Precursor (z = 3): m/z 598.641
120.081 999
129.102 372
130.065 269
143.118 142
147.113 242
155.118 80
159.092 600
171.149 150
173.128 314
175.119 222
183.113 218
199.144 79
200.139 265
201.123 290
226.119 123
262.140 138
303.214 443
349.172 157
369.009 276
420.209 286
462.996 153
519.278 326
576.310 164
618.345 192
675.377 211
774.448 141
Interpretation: DKLNGDWFSIVVASDK (high)
Formula: C81H124N20O26; Theoretical neutral mass: 1792.8996 Da; Bonds covered: 7 of 15; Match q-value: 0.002; Observed mass: 1792.901 Da; Specificity: one end was not made by the enzyme
Peak annotations:
| m/z | ion |
|---|---|
| 147.113 | y1 |
| 262.140 | y2 |
| 349.172 | y3 |
| 420.209 | y4 |
| 519.278 | y5 |
| 618.345 | y6 |
| 576.310 | y10++ |
| 129.102 | y1-H2O |
| 226.119 | b2-H2O |
| 171.149 | int(VV-CO) |
| 173.128 | int(SI-CO) |
| 183.113 | int(SI-H2O) |
| 199.144 | int(VV) |
| 201.123 | int(SI) |
| 120.081 | Imm-F |
| 159.092 | Imm-W |

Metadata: Source species: Rattus norvegicus. Experimental condition: method: nanoLC-MS/MS, data-dependent acquisition, label-free. Digestion was done with trypsin.